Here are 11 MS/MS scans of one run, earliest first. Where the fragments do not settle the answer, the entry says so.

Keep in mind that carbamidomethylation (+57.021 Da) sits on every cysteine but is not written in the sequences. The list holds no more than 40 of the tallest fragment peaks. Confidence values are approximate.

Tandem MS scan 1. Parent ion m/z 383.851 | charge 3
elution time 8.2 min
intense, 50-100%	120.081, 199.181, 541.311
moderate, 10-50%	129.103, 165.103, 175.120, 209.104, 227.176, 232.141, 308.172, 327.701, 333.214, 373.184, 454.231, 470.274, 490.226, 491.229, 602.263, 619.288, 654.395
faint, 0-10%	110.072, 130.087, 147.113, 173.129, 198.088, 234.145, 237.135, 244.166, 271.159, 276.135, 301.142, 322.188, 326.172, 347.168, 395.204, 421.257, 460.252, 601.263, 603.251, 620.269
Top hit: no reliable match

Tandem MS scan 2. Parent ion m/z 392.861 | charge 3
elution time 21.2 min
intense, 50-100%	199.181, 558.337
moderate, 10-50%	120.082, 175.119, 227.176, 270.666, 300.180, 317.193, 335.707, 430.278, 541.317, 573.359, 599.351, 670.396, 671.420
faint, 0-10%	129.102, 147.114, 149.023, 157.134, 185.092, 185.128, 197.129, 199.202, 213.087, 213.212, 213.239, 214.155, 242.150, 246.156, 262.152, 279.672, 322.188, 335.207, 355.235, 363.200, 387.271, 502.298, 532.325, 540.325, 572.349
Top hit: no peptide assigned

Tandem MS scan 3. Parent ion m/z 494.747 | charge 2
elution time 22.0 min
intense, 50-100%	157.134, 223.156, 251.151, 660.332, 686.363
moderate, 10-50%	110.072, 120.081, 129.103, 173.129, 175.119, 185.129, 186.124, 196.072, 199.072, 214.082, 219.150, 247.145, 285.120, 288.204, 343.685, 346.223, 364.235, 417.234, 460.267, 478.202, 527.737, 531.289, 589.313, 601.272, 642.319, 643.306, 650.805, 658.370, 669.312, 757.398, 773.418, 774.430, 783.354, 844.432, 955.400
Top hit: GSSAPEWVR - 99%
Modifications: none
Peak identities:
* 686.363 = y5
* 343.685 = y5^2
* 175.119 = y1
* 214.082 = b3-H2O
* 844.432 = y7
* 285.120 = b4-H2O
* 460.267 = y3
* 757.398 = y6
* 589.313 = y4

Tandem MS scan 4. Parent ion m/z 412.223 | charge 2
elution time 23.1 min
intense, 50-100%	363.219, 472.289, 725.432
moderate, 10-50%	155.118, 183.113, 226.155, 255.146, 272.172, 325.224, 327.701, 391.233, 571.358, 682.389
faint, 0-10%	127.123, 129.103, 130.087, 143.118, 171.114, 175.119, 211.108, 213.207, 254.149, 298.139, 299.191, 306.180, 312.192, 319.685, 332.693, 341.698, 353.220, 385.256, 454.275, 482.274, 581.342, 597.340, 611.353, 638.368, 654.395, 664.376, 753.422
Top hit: no peptide assigned

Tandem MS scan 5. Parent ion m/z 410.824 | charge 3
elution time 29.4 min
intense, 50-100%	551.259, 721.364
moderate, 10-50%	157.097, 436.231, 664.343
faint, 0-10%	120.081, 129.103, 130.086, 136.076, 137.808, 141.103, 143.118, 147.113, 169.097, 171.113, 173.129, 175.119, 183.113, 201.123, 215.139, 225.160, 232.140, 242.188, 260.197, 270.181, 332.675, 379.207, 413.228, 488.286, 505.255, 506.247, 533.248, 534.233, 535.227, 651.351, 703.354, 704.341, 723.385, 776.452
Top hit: unidentified

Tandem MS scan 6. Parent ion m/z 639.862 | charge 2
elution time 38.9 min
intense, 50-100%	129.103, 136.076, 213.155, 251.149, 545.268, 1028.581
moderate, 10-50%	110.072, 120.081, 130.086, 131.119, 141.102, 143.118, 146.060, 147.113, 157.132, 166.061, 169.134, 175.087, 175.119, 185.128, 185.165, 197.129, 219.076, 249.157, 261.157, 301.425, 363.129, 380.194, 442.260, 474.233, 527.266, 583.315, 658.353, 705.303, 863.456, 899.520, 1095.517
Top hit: LHEQLELLQR - 80%; or something unlisted - 20%
Peak identities:
* 251.149 = b2
* 1028.581 = y8
* 110.072 = immonium H
* 175.119 = y1
* 583.315 = y9^2
* 899.520 = y7
* 380.194 = b3
* 863.456 = b7

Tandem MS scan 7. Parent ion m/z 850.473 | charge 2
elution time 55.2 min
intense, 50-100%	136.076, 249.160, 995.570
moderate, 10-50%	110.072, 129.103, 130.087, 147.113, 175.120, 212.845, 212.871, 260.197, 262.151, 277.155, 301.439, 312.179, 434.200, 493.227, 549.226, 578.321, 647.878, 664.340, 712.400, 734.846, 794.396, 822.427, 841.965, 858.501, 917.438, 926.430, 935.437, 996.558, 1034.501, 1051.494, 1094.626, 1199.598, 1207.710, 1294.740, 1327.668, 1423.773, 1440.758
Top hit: YLESLVHTQQQLIK - 99%
Modifications: none
Peak identities:
* 995.570 = y8
* 136.076 = immonium Y
* 249.160 = a2
* 147.113 = y1
* 858.501 = y7
* 1094.626 = y9
* 129.103 = y1-H2O
* 277.155 = b2
* 260.197 = y2
* 841.965 = precursor-NH3^2
* 664.340 = b11^2
* 1423.773 = y12
* 110.072 = immonium H
* 712.400 = y12^2
* 1440.758 = b12
* 647.878 = y11^2
* 1294.740 = y11
* 130.087 = y1-NH3
* 1207.710 = y10
* 1199.598 = b10
* 1327.668 = b11
* 493.227 = b4

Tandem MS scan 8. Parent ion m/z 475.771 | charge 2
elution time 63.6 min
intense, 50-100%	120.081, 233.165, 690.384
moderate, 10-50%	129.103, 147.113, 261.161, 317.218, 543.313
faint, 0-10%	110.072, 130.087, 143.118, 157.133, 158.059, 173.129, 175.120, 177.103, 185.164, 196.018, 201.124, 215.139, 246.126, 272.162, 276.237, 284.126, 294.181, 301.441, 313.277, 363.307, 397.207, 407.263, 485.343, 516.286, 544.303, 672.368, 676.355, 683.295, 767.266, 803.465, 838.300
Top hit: FLFPEGIK - 85%; or something unlisted - 15%
Modifications: none
Peak identities:
* 120.081 = immonium F
* 233.165 = a2
* 690.384 = y6
* 543.313 = y5
* 261.161 = b2
* 147.113 = y1
* 129.103 = y1-H2O
* 317.218 = y3
* 130.087 = y1-NH3
* 672.368 = y6-H2O
* 803.465 = y7
* 397.207 = internal PEGI
* 284.126 = internal PEG
* 272.162 = y5^2

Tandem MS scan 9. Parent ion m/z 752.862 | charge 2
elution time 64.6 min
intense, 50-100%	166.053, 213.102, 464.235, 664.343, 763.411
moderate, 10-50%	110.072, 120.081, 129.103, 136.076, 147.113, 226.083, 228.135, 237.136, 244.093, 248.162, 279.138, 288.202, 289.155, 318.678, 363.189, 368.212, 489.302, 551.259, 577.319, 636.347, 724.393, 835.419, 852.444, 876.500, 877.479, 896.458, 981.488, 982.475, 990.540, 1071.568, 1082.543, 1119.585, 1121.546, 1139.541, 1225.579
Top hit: unknown
Seems to contain ions of: LGEHNIVINEGTEQFITSEK [z=3] - y1 147.113, y3 363.189, y4 464.235, b5 551.259, y5 577.319, b6 664.343, b7 763.411, y7 852.444, b8 876.500, y8 981.488, b9 990.540, y9 1082.543, b10 1119.585

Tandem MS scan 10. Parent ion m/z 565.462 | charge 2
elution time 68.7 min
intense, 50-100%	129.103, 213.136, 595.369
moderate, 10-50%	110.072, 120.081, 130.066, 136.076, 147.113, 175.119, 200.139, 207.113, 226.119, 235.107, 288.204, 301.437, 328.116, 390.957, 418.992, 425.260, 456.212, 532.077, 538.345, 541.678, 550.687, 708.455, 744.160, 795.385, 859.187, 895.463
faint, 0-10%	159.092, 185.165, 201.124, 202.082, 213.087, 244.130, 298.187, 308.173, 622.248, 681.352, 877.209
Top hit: none found

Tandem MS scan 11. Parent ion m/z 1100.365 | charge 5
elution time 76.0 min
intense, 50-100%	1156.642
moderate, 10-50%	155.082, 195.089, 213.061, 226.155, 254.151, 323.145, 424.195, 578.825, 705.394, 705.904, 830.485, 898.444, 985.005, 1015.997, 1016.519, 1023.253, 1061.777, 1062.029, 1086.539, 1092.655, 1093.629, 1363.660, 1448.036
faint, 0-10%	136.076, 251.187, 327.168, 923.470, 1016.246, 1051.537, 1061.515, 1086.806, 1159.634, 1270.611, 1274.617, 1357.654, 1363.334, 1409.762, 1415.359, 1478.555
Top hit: no peptide assigned

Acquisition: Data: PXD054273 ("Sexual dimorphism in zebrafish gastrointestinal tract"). The material is from Danio rerio. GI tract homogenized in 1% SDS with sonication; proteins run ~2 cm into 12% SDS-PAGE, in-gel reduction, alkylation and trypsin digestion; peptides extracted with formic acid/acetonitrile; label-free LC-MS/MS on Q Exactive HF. Sample conditions: material: gastrointestinal tract. The protease here was trypsin. Instrument: Q Exactive HF (fragmentation by HCD).